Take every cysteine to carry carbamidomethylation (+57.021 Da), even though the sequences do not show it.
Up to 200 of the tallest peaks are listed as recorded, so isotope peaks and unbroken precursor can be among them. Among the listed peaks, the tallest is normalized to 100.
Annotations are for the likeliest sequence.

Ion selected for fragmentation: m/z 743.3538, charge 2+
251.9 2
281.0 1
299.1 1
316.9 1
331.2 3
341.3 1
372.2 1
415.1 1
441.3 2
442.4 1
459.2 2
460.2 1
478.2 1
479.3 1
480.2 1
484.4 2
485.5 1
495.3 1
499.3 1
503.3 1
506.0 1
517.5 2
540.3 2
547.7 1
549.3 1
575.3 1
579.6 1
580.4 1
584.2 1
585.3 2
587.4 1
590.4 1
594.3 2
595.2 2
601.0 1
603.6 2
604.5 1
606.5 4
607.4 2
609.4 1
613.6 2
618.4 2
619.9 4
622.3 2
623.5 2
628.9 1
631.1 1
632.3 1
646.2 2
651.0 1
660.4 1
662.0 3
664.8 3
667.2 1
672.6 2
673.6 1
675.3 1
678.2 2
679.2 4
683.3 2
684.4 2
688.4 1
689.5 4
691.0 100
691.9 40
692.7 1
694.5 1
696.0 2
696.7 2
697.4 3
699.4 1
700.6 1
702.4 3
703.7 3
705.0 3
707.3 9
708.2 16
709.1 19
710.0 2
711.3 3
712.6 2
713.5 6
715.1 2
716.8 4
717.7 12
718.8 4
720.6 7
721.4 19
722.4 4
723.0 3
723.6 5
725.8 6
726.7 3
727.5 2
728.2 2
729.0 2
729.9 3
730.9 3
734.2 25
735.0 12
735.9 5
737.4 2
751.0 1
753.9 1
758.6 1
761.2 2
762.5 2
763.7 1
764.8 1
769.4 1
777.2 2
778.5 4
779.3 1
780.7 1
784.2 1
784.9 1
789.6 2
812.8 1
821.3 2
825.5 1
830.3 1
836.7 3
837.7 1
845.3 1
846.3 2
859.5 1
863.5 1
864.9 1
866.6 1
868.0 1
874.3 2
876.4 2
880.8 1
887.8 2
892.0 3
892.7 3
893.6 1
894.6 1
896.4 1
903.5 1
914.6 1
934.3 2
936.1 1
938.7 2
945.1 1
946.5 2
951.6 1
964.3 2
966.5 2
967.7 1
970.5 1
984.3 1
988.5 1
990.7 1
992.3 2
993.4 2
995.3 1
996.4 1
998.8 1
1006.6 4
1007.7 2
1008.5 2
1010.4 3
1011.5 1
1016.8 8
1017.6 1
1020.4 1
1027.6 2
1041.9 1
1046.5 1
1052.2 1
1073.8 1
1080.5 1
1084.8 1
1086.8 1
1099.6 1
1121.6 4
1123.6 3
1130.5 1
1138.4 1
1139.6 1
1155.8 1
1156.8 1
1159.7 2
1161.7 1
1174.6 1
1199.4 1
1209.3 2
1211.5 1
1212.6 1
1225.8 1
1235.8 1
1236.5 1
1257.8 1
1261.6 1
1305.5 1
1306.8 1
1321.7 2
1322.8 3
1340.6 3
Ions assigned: 331.2 [y3+ +ALK] | 459.2 [y4+ +Q] | 606.5 [y5+ +F] | 707.3 [y6+ +T] | 778.5 [y7+ +A] | 1006.6 [y9+ +NN] | 1121.6 [y10+ +D] | 708.2 [b6+] | 689.5 [y6-H2O+] | 761.2 [b7-H2O+] | 1010.4 [b9-NH3+] | 734.2 [precursor-H2O++] | 460.2 [y4+ isotope] | 1007.7 [y9+ isotope] | 1011.5 [b9-NH3+ isotope]
Matches:
- YSNDNNATFQALK	fairly confident, 85%
- YSNDNNATFQAIK	doubtful, 10%
The I/L forms fit the peaks equally well.
Mods: none
Elemental formula: C64H96N18O23
Monoisotopic mass: 1484.6896 Da
Bond coverage: 7 of 12
Neutral mass: 1484.693 Da
Residues whose order the peaks leave open: Y1-N3, A11-K13

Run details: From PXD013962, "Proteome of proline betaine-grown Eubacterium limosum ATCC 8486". Organism of origin: Eubacterium limosum. Conditions of this sample: strain: ATCC 8486; material: cells; medium: defined medium with 50 mM proline betaine; treatment: growth substrate proline betaine. Proteolysis was carried out with trypsin. MS instrument: Orbitrap Fusion. Low-resolution MS/MS; allow 0.5 m/z on fragment masses.